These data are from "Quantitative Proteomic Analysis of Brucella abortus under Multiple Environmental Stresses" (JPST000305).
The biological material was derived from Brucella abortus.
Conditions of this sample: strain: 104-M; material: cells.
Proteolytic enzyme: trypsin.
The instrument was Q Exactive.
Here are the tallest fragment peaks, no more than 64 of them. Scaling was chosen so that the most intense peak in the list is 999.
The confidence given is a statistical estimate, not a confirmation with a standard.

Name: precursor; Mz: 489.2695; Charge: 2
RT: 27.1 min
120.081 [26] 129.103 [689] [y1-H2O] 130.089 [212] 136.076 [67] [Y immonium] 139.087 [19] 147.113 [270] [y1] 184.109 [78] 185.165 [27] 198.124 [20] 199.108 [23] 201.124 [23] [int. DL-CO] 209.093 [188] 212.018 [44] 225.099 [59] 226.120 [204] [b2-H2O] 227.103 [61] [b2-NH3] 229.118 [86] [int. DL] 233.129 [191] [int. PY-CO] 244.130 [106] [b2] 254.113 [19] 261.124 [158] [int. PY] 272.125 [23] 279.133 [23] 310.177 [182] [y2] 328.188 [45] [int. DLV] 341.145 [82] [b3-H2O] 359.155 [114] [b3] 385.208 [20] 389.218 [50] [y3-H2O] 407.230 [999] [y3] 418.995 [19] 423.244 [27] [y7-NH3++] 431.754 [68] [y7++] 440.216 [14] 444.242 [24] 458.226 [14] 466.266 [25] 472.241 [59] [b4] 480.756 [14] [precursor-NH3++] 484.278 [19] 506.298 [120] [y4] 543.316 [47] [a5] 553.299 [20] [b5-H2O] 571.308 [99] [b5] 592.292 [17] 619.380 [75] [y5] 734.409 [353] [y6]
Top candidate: DKDLVPYK 99%
Precursor mass error: +1.5 ppm; Matched intensity: 82%; Bonds covered: 7 of 7; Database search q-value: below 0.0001; Source protein: Chaperone protein DnaK (dnaK, Q57AD7); Residues: 85-92; Observed mass: 976.524 Da